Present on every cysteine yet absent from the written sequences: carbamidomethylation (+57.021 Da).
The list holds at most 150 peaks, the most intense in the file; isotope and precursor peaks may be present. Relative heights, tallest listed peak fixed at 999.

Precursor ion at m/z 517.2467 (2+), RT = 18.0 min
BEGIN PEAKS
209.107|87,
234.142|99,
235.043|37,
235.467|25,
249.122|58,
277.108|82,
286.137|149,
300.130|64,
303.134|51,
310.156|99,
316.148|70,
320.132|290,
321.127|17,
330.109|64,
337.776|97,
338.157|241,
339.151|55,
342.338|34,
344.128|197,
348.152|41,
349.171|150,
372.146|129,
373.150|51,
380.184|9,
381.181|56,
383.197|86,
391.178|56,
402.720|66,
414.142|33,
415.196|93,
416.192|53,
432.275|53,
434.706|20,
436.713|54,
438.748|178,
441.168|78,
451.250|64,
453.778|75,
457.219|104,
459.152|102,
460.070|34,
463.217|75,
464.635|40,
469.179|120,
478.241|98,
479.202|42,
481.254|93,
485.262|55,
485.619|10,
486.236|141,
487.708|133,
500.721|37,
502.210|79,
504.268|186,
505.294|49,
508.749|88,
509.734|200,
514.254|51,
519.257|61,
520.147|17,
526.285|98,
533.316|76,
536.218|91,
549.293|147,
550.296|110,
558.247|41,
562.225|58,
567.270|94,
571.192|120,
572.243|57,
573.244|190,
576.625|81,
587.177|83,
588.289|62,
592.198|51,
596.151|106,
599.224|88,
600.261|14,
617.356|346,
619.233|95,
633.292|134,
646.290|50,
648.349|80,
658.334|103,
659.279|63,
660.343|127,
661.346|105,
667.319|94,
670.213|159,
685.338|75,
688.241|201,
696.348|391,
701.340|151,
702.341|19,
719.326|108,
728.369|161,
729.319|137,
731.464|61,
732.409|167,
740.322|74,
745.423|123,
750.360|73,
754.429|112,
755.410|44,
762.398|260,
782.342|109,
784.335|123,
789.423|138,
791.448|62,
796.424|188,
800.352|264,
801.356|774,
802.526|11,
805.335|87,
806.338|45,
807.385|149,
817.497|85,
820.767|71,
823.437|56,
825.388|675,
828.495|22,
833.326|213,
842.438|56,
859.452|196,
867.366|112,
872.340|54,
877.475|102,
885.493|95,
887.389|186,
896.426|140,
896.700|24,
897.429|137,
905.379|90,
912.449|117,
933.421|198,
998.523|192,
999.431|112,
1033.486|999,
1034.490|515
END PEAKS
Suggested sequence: HAEFSLDSK
Match probability: 99%
Formula: C45H68N12O16 | Monoisotopic mass: 1032.4876 Da | Precursor mass error: -8.5 ppm | Share of listed intensity explained: 30% | Bonds covered: 8 of 8 | Observed mass: 1032.479 Da
Fragment annotation: [(234.142, "y_2"), (349.171, "y_3"), (549.293, "y_5"), (696.348, "y_6"), (825.388, "y_7"), (896.426, "y_8"), (209.107, "b_2"), (572.243, "b_5"), (685.338, "b_6"), (800.352, "b_7"), (887.389, "b_8"), (807.385, "y_7-H2O"), (320.132, "b_3-H2O"), (667.319, "b_6-H2O"), (782.342, "b_7-H2O"), (310.156, "a_3"), (1033.486, "precursor"), (316.148, "int SLD"), (348.152, "int AEF"), (463.217, "int FSLD"), (550.296, "y_5 13C"), (897.429, "y_8 13C"), (1034.490, "precursor 13C")]

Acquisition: Digestion of the proteins employed trypsin. MS/MS acquired on timsTOF Pro.